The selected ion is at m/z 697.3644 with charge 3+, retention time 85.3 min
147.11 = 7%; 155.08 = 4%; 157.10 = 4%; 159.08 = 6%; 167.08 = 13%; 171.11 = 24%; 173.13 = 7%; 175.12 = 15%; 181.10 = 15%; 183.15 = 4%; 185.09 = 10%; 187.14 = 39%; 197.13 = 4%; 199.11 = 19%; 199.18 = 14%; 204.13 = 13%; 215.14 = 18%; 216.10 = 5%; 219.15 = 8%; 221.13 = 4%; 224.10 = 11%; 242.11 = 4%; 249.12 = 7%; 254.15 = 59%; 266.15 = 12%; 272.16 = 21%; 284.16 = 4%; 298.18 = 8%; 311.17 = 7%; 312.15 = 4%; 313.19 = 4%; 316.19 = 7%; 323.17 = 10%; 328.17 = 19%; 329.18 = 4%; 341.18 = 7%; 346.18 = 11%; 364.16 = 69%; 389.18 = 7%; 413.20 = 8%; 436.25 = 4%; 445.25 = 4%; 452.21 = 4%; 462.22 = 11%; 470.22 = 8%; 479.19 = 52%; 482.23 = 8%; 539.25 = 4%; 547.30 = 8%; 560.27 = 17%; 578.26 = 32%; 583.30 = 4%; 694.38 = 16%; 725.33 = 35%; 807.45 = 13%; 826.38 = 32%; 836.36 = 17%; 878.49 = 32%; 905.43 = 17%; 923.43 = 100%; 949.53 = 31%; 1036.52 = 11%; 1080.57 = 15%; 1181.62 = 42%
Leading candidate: GTLIGPSVESLLPTFVDC[Carbamidomethyl]GK - very strong
Modified residues: carbamidomethylation on C18
Elemental formula: C93H152N22O30S
Share of listed intensity explained: 70%
Cleavages seen: 11 of 19
Neutral mass: 2089.071 Da
Residues whose order the peaks leave open: G1-T2, I4-L11
Peak labels:
147.11	y1
155.08	int. GP
157.10	int. PS-CO
159.08	b2
167.08	int. PS-H2O
171.11	int. IG
181.10	int. PT-H2O
185.09	int. PS
187.14	int. TL-CO
197.13	int. TL-H2O
199.11	int. PT
204.13	y2
215.14	int. TL
221.13	int. TF-CO
224.10	int. GPS-H2O
242.11	int. GPS
249.12	int. TF
254.15	b3-H2O
266.15	int. PSV-H2O
272.16	b3
284.16	int. PSV
328.17	int. PTF-H2O
341.18	int. GPSV
346.18	int. PTF
364.16	y3
413.20	int. PSVE
445.25	int. PTFV
462.22	y8^2+
479.19	y4
560.27	int. PTFVD
578.26	y5
725.33	y6
826.38	y7
905.43	y8-H2O
923.43	y8
1036.52	y9

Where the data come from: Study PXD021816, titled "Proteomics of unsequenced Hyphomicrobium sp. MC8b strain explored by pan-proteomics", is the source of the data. Sample origin: Hyphomicrobium sp. MC8b. The proteins had been digested by trypsin. Tandem mass spectra were obtained on Q Exactive HF.